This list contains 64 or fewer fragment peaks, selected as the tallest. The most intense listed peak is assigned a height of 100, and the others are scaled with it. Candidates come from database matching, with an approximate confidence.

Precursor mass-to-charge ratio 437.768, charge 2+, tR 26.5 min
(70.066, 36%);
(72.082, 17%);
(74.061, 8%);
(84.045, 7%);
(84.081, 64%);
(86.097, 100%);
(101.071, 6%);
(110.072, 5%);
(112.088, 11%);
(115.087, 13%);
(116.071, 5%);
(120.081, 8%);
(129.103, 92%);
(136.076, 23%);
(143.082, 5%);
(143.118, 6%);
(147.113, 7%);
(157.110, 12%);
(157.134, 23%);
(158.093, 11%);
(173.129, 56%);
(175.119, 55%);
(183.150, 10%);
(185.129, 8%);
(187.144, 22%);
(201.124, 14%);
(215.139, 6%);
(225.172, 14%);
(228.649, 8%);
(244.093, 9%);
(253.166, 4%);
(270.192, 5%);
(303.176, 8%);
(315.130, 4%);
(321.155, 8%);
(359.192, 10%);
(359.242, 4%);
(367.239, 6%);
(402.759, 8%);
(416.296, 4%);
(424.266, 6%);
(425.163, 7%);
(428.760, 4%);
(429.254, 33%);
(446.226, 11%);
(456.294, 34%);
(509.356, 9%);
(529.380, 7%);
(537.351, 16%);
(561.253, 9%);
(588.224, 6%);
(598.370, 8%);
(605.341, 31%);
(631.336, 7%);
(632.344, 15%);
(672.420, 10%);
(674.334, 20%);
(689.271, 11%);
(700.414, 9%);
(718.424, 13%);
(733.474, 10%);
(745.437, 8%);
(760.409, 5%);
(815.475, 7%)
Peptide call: RLPGLYR, probability 0.99
Modified residues: none
Formula: C40H67N13O9
Calculated monoisotopic mass: 873.5185 Da
Interpreted peaks: y1 = 175.12, y5 = 605.34, y5++ = 303.18, y6 = 718.42, b2 = 270.19, b4 = 424.27, b5 = 537.35, b6 = 700.41, y1-H2O = 157.11, y1-NH3 = 158.09, y2-NH3 = 321.16, b2-NH3 = 253.17, a5 = 509.36, a6 = 672.42, precursor-H2O++ = 428.76, precursor-NH3++ = 429.25, P immonium = 70.07, L/I immonium = 86.10, R-NH3 immonium = 112.09, Y immonium = 136.08

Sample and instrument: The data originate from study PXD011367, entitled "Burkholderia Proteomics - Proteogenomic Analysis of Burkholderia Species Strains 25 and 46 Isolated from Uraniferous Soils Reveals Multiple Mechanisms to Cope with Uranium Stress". Sample origin: Burkholderia sp. H5.7(2011). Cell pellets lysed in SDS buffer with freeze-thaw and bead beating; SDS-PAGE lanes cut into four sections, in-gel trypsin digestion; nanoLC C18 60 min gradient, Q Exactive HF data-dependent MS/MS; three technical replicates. Sample details: strain: SRS-46; genome: SAMN08567954; material: cells; treatment: untreated (no uranium); dose: 0 µM uranium; time: 1 day; medium: 4 M medium with 0.04% yeast extract. Digestion of the proteins employed trypsin.